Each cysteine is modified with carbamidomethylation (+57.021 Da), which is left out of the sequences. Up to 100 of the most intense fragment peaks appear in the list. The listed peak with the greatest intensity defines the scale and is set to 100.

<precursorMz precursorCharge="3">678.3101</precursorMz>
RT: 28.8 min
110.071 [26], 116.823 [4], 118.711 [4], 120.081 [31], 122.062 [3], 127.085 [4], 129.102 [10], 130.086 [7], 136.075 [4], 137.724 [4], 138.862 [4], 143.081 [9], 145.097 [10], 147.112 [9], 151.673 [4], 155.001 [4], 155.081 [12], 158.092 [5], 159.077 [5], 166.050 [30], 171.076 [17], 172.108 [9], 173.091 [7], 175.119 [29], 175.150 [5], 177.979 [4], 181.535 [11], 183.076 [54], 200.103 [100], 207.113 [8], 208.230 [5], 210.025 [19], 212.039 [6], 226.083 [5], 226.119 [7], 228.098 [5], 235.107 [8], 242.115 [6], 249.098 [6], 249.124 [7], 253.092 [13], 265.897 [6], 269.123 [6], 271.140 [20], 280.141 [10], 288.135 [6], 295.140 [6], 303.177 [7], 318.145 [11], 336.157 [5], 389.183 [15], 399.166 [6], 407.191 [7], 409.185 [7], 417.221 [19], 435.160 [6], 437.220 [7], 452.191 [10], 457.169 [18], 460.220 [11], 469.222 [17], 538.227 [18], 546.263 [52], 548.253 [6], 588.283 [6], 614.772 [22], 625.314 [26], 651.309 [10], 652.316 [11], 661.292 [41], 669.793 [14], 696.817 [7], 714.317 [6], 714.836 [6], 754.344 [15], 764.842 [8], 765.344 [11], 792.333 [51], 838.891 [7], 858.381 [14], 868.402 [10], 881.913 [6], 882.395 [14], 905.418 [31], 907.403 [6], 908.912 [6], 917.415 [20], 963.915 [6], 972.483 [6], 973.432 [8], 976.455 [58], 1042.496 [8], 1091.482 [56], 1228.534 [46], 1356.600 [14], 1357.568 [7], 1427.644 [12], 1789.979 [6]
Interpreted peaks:
175.12,y1 +R
303.18,y2 +Q
417.22,y3 +N
546.26,y4 +E
661.29,y5 +D
792.33,y6 +M
905.42,y7 +L
976.46,y8 +A
1091.48,y9 +D
1228.53,y10 +H
614.77,y10++
1356.60,y11 +Q
1427.64,y12 +A
714.32,y12++
764.84,y13++ +T
917.42,y16++ +ASF
200.10,b2 +AQ
271.14,b3 +A
158.09,y1-NH3
669.79,y11-H2O++
908.91,y16-NH3++
183.08,b2-NH3
588.28,b6-H2O
172.11,a2
145.10,internal TA-CO
155.08,internal TA-H2O
159.08,internal AS
173.09,internal TA
207.11,internal SF-CO
235.11,internal SF
249.12,internal FT
253.09,internal HD
318.15,internal SFT-H2O
336.16,internal SFT
407.19,internal ASFT
452.19,internal AQHD
110.07,imm H
120.08,imm F
765.34,y13++ iso1
Peptide candidates: {"AQASFTAQHDALMDENQR": 0.99}
Calculated mass: 2031.9069 Da
Precursor mass error: +0.8 ppm
Bond coverage: 15 of 17
Source protein: ATP-binding cassette sub-family C member 6 (Abcc6, Q9R1S7)
Residues: 1137-1154
Protein's organism: Mus musculus
Neutral mass: 2031.908 Da

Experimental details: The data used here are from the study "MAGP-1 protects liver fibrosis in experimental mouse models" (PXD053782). Biological source: Mus musculus. The proteins had been digested by trypsin. Precursors were fragmented using HCD; instrument: LTQ Orbitrap Elite.